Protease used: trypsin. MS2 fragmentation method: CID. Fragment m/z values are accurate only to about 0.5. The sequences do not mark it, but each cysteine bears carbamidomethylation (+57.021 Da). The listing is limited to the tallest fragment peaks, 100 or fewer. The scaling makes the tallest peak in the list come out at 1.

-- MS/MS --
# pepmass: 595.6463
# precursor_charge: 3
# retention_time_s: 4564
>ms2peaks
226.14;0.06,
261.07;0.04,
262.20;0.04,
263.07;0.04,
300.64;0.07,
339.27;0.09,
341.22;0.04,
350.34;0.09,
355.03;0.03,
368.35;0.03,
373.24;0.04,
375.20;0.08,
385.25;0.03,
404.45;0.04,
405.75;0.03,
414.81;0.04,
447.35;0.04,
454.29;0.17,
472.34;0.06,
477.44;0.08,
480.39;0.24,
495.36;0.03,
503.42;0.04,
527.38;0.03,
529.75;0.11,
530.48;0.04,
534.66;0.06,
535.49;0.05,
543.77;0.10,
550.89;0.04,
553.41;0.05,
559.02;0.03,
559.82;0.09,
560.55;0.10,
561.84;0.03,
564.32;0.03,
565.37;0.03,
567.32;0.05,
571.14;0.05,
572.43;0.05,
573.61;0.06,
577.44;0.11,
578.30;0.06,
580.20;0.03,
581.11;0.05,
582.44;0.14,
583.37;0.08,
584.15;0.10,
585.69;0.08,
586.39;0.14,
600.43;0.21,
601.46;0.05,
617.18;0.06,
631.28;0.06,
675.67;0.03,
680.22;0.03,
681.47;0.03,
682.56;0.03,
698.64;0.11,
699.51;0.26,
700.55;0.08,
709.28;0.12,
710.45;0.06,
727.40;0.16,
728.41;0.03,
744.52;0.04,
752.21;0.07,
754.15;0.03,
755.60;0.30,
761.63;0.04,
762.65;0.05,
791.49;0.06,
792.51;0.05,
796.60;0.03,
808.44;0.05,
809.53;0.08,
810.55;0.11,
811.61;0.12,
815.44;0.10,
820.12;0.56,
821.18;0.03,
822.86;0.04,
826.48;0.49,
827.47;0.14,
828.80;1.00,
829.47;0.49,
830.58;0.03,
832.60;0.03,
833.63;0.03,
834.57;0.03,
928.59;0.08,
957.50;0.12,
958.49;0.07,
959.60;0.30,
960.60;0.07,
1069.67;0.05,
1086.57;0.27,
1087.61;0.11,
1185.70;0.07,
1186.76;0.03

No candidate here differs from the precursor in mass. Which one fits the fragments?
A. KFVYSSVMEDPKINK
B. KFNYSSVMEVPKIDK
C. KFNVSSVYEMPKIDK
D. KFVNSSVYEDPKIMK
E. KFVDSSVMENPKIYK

B, KFNYSSVMEVPKIDK. Match counts for b and y ions: 11 for A, 25 for B, 13 for C, 9 for D and 9 for E.

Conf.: 0.99
Fragment matches: 350.34 is y6++, 373.24 is b3-NH3+, 375.20 is y3+, 414.81 is y7++, 480.39 is y8++, 503.42 is y4+, 529.75 is y9++, 543.77 is b9++, 553.41 is b4+, 582.44 is y5-H2O+, 600.43 is y5+, 601.46 is y5+ iso1, 681.47 is y6-H2O+, 698.64 is y12++, 699.51 is y6+, 700.55 is y6+ iso1, 727.40 is b6+, 728.41 is b6+ iso1, 755.60 is y13++, 808.44 is b7-H2O+, 810.55 is y7-H2O+, 820.12 is b14++, 826.48 is b7+, 827.47 is b7+ iso1, 828.80 is y14++, 957.50 is b8+, 958.49 is b8+ iso1, 959.60 is y8+, 960.60 is y8+ iso1, 1086.57 is b9+, 1087.61 is b9+ iso1, 1185.70 is b10+, 1186.76 is b10+ iso1